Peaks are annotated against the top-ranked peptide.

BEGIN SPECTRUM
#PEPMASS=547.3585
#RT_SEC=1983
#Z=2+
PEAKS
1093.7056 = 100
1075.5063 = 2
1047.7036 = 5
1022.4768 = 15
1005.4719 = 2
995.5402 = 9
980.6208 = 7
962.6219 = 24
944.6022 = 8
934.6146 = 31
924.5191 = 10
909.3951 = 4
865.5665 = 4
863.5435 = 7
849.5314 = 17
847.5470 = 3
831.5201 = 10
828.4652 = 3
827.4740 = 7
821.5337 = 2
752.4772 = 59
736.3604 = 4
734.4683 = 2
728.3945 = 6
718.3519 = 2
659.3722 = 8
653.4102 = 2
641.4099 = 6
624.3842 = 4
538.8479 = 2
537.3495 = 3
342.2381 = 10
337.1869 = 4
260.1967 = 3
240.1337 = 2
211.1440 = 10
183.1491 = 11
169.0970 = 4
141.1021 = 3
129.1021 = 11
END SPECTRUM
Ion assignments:
342.2381,y3
537.3495,b5
624.3842,b6
752.4772,b7
849.5314,b8
962.6219,b9
734.4683,b7-H2O
831.5201,b8-H2O
944.6022,b9-H2O
821.5337,a8
934.6146,a9
538.8479,precursor-NH3^2
1093.7056,precursor
653.4102,int. PRIASK
Proposed sequence: VPRIASKPII (very strong)
Calculated mass: 1092.7019 Da | Precursor error: +0.5 ppm | Share of listed intensity explained: 64% | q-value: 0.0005 | Taxon: Homo sapiens | Measured neutral mass: 1092.702 Da

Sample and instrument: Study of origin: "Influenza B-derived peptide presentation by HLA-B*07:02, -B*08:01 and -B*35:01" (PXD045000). Species: Homo sapiens. Recorded for this sample: strain: C1R.B*07:02; material: B-lymphoblastoid cells; genotype: transfected with HLA-B*07:02; treatment: uninfected; extract: HLA class I peptides immunopurified with W6/32 antibody; fraction: pool 7. The experiment did not involve protease digestion of the sample. For these measurements the instrument was Q Exactive.